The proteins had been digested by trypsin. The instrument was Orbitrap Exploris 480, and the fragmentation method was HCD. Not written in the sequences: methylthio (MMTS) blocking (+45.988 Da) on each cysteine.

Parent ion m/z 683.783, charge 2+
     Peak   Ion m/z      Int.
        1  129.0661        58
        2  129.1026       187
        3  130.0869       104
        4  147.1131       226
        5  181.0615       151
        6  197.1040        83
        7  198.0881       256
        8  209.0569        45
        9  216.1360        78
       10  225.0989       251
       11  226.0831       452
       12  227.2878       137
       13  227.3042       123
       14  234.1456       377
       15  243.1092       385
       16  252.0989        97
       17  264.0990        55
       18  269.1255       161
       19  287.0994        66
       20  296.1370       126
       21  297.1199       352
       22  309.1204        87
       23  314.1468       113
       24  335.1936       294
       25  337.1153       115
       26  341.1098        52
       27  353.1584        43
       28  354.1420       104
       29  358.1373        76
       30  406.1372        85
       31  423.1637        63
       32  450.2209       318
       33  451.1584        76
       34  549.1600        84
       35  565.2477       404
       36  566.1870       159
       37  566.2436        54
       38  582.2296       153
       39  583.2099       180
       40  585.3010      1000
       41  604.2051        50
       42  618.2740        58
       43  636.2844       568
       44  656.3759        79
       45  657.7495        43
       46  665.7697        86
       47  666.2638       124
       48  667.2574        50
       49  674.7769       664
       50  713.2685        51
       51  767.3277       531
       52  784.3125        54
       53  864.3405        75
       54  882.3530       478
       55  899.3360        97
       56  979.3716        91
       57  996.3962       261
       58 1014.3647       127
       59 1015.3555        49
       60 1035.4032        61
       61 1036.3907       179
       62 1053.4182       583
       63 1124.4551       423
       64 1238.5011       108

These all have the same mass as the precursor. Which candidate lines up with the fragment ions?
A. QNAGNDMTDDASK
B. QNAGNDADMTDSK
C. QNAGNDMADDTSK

It is C, QNAGNDMADDTSK. b and y ions matched to peaks: 11 for A, 11 for B and 14 for C.

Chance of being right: 0.99
Peak assignments: 129.0661 internal-AG, 129.1026 y1-H2O, 130.0869 y1-NH3, 147.1131 y1, 216.1360 y2-H2O, 225.0989 b2-H2O, 226.0831 b2-NH3, 234.1456 y2, 243.1092 b2, 287.0994 internal-GND, 296.1370 b3-H2O, 297.1199 b3-NH3, 314.1468 b3, 335.1936 y3, 353.1584 b4-H2O, 354.1420 b4-NH3, 358.1373 internal-AGND, 450.2209 y4, 565.2477 y5, 582.2296 b6-H2O, 583.2099 b6-NH3, 618.2740 y6-H2O, 636.2844 y6, 674.7769 prec-H2O++, 713.2685 b7-H2O, 767.3277 y7, 784.3125 b8-H2O, 864.3405 y8-H2O, 882.3530 y8, 899.3360 b9-H2O, 979.3716 y9-NH3, 996.3962 y9, 1014.3647 b10-H2O, 1035.4032 y10-H2O, 1036.3907 y10-NH3, 1053.4182 y10, 1124.4551 y11, 1238.5011 y12